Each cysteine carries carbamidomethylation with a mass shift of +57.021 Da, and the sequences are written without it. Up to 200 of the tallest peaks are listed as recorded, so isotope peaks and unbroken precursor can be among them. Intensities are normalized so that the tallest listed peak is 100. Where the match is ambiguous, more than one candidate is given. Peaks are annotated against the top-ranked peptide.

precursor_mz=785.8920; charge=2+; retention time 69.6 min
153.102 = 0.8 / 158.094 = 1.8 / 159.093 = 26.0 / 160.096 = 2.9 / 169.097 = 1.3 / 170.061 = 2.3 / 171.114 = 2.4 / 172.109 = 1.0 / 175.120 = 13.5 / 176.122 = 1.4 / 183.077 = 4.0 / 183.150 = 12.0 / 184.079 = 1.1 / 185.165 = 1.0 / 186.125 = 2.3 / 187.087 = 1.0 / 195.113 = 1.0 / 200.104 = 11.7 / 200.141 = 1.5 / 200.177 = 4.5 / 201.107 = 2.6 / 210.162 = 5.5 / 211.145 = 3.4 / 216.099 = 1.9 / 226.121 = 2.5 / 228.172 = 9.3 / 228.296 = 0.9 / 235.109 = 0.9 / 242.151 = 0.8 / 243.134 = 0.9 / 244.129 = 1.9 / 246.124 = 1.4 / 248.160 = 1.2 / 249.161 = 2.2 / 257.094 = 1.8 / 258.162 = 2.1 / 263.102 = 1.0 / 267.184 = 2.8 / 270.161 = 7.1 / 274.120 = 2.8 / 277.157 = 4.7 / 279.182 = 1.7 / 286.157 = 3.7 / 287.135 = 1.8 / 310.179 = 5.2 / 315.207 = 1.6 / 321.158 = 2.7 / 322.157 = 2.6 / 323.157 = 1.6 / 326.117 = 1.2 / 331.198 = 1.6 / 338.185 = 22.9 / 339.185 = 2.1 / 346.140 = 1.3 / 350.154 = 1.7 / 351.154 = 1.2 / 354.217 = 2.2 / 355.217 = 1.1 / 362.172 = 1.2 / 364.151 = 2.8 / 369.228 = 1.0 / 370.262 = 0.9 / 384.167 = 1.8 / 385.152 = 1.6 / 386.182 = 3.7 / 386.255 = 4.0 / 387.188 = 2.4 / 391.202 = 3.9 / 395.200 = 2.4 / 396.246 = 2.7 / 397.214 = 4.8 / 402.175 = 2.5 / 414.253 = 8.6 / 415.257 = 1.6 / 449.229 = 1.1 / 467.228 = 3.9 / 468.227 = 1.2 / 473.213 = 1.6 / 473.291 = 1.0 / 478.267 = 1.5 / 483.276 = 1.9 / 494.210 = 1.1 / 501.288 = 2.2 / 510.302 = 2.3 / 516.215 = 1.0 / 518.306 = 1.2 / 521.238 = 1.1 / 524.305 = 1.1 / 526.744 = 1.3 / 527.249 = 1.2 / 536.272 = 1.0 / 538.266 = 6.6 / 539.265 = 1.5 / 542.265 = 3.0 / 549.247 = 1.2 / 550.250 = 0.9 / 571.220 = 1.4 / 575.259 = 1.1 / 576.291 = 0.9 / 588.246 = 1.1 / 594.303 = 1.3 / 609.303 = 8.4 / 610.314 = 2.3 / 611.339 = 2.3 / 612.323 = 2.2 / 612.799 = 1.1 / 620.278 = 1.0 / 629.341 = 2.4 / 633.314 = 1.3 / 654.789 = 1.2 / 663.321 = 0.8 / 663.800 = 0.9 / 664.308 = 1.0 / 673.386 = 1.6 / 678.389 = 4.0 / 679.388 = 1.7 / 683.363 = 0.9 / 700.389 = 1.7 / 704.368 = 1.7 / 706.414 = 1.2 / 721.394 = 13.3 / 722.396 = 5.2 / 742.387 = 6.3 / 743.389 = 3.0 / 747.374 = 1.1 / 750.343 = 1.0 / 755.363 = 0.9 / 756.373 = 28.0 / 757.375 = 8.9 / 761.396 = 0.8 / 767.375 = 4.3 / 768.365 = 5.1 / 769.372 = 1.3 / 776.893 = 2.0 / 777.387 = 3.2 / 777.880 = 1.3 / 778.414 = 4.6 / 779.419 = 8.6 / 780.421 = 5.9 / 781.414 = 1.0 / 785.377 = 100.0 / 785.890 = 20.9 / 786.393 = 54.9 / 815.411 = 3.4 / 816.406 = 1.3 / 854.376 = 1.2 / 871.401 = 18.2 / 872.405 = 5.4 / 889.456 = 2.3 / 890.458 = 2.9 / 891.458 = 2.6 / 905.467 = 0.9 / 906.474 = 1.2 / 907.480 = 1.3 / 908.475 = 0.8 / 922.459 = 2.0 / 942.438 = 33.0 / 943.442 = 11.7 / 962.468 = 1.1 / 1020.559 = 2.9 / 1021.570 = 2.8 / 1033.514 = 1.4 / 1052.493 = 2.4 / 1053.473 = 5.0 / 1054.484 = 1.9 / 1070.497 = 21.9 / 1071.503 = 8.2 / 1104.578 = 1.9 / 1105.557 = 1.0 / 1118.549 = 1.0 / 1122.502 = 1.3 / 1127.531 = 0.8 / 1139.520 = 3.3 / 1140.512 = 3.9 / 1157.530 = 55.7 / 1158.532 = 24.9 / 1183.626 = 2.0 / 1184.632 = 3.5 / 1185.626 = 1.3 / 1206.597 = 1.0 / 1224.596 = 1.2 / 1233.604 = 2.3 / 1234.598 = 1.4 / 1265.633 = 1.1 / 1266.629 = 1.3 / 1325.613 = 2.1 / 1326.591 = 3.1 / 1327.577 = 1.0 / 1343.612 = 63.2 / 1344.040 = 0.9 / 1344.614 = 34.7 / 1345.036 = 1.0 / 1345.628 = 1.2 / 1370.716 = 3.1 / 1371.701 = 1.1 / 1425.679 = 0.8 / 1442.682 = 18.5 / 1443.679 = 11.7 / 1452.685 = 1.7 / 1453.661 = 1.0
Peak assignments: 175.120 (y1 +R); 338.185 (y2 +Y); 467.228 (y3 +E); 538.266 (y4 +A); 609.303 (y5 +A); 756.373 (y6 +F); 871.401 (y7 +D); 942.438 (y8 +A); 1070.497 (y9 +Q); 1157.530 (y10 +S); 1343.612 (y11 +W); 1442.682 (y12 +V); 228.172 (b2 +KV); 414.253 (b3 +W); 501.288 (b4 +S); 629.341 (b5 +Q); 700.389 (b6 +A); 815.411 (b7 +D); 1033.514 (b9 +FA); 1233.604 (b11 +AE); 158.094 (y1-NH3); 321.158 (y2-NH3); 521.238 (y4-NH3); 854.376 (y7-NH3); 1052.493 (y9-H2O); 1053.473 (y9-NH3); 526.744 (y9-H2O²⁺); 1139.520 (y10-H2O); 1140.512 (y10-NH3); 1326.591 (y11-NH3); 663.800 (y11-NH3²⁺); 210.162 (b2-H2O); 211.145 (b2-NH3); 396.246 (b3-H2O); 483.276 (b4-H2O); 611.339 (b5-H2O); 612.323 (b5-NH3); 200.177 (a2); 386.255 (a3); 473.291 (a4); 776.893 (prec-H2O²⁺); 785.890 (prec²⁺); 172.109 (internal QA-CO); 200.104 (internal QA); 216.099 (internal SQ); 235.109 (internal DF-CO); 246.124 (internal WS-CO); 258.162 (internal VW-CO); 263.102 (internal DF); 274.120 (internal WS); 286.157 (internal VW); 287.135 (internal SQA); 346.140 (internal AEY-H2O); 364.151 (internal AEY); 159.093 (immonium W); 160.096 (immonium W iso1); 176.122 (y1 iso1); 201.107 (internal QA iso1); 339.185 (y2 iso1); 415.257 (b3 iso1); 468.227 (y3 iso1); 527.249 (y9-H2O²⁺ iso1); 539.265 (y4 iso1); 664.308 (y11-NH3²⁺ iso1); 757.375 (y6 iso1); 872.405 (y7 iso1); 943.442 (y8 iso1); 1054.484 (y9-NH3 iso1); 1071.503 (y9 iso1); 1158.532 (y10 iso1); 1234.598 (b11 iso1); 1344.614 (y11 iso1); 1345.628 (y11 iso2); 1443.679 (y12 iso1)
Best candidate: KVWSQADFAAEYR (99%)
Modified residues: none
Formula: C72H103N19O21
Monoisotopic mass: 1569.7576 Da
Mass error: +7.5 ppm
Bond coverage: 12 of 12
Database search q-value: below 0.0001
From protein: Rab proteins geranylgeranyltransferase component A (101740100, A0A8R1WKF3)
Species: Bombyx mori

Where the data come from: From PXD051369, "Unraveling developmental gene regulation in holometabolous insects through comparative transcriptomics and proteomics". Sample origin: Bombyx mori. Sample conditions: material: whole animal; time: egg, freshly laid (white); stage: egg. The enzyme used for digestion was trypsin. Data were collected with HCD fragmentation on Orbitrap Exploris 480.